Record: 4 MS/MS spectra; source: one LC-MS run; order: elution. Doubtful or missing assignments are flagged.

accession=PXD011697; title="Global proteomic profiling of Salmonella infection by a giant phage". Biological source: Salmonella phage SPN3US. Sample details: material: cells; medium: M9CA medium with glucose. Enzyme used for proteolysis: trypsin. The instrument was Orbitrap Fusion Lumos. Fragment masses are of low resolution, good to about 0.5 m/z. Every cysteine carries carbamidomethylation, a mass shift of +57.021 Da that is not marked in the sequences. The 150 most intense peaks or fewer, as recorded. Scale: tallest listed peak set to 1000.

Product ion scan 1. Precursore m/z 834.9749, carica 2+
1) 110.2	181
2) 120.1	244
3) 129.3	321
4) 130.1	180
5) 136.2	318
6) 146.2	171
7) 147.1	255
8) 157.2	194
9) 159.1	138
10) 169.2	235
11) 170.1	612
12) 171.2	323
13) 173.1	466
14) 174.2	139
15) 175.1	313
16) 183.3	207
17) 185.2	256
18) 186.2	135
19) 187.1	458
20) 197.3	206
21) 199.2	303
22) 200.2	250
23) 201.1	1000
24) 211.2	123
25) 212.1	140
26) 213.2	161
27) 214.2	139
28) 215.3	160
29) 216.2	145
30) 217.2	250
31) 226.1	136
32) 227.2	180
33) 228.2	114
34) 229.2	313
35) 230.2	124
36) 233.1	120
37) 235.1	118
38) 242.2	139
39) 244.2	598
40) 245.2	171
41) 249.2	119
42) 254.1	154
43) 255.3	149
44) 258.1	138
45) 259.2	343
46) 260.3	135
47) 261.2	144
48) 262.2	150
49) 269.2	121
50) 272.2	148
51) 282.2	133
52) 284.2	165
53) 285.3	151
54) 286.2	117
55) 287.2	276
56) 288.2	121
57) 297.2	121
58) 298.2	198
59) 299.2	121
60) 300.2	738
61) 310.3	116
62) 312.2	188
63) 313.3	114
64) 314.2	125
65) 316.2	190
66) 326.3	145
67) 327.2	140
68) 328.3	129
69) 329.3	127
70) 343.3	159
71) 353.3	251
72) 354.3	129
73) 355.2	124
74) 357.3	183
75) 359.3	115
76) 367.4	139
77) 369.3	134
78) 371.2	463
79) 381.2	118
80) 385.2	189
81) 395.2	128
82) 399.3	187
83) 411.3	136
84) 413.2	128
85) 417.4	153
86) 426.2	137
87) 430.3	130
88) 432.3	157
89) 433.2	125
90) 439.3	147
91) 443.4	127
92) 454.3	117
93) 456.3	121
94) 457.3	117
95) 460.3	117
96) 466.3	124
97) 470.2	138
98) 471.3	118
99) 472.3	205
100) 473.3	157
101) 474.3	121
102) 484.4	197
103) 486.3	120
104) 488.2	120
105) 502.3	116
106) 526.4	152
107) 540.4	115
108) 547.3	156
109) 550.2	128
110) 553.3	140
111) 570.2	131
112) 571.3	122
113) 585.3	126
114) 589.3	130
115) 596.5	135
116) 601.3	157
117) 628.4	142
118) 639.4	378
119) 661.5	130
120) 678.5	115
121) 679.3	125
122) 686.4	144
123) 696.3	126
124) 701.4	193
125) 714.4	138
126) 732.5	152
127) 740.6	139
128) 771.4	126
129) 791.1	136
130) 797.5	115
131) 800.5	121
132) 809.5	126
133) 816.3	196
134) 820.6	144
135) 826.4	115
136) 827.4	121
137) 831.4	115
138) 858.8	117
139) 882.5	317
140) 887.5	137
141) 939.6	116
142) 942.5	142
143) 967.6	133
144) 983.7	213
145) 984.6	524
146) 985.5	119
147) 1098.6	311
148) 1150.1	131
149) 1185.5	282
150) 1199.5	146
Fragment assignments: no assignments
Plausible peptides: unidentified

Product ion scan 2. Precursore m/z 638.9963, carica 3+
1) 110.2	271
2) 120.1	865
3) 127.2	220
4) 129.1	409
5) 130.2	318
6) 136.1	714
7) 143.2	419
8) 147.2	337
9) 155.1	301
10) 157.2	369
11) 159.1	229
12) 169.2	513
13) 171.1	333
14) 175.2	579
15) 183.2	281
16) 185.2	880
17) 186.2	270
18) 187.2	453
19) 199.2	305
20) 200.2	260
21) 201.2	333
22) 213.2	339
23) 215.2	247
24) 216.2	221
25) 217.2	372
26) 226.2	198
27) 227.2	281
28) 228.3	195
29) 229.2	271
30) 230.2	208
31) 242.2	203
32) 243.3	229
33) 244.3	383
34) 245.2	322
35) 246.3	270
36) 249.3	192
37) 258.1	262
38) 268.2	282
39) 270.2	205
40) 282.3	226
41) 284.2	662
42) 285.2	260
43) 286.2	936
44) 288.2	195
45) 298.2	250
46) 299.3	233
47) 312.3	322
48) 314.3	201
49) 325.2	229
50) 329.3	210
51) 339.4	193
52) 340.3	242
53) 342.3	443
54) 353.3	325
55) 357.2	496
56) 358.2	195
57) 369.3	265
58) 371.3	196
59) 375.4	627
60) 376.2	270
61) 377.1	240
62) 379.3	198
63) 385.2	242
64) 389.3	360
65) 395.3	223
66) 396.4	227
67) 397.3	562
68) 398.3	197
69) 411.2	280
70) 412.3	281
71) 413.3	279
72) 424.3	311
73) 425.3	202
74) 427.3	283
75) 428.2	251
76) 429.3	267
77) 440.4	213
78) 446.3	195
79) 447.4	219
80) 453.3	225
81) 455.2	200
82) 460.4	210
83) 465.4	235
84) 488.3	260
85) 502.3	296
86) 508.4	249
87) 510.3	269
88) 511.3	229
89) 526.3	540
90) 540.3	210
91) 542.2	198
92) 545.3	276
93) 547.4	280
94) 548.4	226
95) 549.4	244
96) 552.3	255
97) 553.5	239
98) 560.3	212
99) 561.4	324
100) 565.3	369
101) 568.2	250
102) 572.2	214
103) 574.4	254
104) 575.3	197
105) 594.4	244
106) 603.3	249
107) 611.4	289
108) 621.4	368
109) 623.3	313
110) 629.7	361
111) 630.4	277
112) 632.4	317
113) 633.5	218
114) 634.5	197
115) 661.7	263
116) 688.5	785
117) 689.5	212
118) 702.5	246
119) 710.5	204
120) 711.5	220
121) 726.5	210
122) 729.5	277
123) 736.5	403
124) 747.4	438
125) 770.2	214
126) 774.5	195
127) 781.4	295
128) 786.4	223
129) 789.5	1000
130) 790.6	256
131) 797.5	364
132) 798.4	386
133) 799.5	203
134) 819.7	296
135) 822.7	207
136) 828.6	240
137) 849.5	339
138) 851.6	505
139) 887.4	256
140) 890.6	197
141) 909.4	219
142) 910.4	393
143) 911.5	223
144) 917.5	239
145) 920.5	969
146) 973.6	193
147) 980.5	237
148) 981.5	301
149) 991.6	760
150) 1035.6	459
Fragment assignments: no assignments
Plausible peptides: not identified

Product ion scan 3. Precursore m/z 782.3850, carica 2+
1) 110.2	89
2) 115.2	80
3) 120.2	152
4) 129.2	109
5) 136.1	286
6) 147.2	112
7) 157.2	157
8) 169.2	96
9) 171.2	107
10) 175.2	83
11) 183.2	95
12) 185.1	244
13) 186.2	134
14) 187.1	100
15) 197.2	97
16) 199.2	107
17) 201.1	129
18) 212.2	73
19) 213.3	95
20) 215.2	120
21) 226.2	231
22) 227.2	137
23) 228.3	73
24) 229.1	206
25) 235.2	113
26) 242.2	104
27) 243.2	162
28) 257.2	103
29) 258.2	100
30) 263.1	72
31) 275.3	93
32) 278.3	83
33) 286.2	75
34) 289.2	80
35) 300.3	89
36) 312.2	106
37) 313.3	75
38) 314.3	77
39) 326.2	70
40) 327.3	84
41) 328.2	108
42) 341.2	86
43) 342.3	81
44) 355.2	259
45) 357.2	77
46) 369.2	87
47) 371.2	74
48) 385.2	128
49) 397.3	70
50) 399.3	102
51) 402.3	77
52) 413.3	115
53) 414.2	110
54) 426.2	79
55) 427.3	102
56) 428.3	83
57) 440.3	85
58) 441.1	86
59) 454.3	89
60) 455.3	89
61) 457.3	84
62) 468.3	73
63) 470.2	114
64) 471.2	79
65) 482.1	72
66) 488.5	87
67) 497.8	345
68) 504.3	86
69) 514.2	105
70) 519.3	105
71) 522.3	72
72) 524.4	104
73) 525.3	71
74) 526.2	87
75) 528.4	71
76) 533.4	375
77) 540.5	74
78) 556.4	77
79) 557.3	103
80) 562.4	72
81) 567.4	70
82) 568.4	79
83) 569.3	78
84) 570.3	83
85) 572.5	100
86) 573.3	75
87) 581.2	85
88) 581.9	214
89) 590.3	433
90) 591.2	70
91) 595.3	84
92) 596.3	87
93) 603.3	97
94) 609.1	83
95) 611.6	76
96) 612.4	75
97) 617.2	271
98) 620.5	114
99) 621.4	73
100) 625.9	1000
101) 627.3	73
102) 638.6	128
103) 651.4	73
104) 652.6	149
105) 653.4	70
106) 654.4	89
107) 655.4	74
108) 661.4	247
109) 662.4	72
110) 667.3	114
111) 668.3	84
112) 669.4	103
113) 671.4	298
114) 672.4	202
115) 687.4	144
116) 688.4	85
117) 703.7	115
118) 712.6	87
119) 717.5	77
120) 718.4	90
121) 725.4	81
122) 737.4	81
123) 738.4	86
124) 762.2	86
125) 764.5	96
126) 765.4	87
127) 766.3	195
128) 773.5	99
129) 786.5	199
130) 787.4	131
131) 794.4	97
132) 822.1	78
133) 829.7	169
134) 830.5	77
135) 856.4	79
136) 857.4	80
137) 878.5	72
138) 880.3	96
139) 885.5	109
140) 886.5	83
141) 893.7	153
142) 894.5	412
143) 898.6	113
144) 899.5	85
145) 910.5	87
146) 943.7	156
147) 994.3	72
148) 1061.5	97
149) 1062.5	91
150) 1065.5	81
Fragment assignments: no assignments
Plausible peptides: not identified

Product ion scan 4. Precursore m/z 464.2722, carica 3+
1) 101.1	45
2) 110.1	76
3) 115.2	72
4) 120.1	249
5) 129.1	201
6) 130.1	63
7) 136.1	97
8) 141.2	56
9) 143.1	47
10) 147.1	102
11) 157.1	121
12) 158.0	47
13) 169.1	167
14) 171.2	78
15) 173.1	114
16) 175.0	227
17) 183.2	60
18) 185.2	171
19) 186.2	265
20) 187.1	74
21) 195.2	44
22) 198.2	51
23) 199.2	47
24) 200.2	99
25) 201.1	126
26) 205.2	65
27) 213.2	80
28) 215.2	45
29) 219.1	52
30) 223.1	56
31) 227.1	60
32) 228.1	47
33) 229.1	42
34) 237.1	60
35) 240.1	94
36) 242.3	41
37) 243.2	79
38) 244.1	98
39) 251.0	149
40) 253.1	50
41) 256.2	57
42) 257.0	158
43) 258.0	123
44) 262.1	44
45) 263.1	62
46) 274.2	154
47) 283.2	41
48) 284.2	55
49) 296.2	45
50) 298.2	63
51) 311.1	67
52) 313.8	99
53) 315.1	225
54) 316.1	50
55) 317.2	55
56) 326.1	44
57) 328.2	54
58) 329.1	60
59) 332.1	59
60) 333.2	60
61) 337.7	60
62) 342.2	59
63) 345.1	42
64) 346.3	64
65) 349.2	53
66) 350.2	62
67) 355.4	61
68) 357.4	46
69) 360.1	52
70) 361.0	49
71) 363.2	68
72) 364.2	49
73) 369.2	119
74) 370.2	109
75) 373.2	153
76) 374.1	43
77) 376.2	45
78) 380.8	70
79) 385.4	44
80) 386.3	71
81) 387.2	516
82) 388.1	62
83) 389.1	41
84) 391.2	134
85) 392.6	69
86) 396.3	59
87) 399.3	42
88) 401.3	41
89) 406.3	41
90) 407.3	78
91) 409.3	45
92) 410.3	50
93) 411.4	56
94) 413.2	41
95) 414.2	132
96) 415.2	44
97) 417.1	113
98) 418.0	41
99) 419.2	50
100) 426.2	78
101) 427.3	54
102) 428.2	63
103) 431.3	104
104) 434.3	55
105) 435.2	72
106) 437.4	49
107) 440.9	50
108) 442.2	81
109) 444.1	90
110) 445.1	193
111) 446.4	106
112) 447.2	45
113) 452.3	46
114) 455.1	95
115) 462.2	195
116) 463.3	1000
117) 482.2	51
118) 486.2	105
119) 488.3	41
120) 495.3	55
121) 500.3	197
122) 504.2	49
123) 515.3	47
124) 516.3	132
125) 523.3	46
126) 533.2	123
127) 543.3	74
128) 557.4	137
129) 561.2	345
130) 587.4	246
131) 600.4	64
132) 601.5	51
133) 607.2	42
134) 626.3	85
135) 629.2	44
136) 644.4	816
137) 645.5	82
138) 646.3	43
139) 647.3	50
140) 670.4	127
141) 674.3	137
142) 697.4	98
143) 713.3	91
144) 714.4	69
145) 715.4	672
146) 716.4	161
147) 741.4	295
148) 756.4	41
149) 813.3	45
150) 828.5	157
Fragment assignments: no assignments
Plausible peptides: unidentified